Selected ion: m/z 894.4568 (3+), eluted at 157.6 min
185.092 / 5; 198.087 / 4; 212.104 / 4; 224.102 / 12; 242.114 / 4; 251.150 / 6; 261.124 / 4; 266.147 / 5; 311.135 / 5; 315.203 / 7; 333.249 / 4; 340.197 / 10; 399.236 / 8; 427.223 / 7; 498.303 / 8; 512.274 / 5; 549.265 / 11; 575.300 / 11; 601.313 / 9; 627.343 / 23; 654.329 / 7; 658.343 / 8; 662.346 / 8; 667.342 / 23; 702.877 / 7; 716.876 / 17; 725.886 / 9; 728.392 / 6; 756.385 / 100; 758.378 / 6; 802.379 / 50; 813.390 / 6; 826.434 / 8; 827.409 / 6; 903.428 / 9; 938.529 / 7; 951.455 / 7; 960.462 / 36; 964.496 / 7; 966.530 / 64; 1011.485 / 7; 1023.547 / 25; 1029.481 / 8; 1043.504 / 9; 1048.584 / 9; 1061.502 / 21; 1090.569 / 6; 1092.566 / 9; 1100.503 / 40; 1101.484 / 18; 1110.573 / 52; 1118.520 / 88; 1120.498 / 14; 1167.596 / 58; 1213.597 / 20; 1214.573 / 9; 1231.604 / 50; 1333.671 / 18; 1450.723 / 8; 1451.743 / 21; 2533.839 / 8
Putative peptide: RLEVEEPLGSGPSVLGTGTGGSGGFHLA - 99%
Modifications: none
Calculated monoisotopic mass: 2680.3457 Da
Precursor mass error: +1.1 ppm
Intensity explained: 78%
From protein: Lamin-B2 (LMNB2, Q03252)
Position in protein: 438-465
Taxon: Homo sapiens
Identified fragments:
y3 +HLA	340.20
y6 +GGF	601.31
y9 +GGS	802.38
y10 +T	903.43
y11 +G	960.46
y12 +T	1061.50
y13 +G	1118.52
y14 +L	1231.60
b3 +RLE	399.24
b4 +V	498.30
b5 +E	627.34
b6 +E	756.39
b7(2+) +P	427.22
b8 +L	966.53
b9 +G	1023.55
b9(2+)	512.27
b10 +S	1110.57
b11 +G	1167.60
b14(2+) +PSV	725.89
y12-18	1043.50
y13-18	1100.50
y14-18	1213.60
b10-18	1092.57
b11-18(2+)	575.30
b13-18	1333.67
b13-18(2+)	667.34
b14-18(2+)	716.88
a6	728.39
a8	938.53
internal PS	185.09
internal SGP-18	224.10
internal SGP	242.11
internal HL	251.15

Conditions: The sample is from Homo sapiens. Sample details: strain: K562; treatment: none (nuclear proteome); extract: nuclear extract, FASP digest; method: label-free, SAX fractionation; fraction: SAX pH 5. Frag. method: HCD.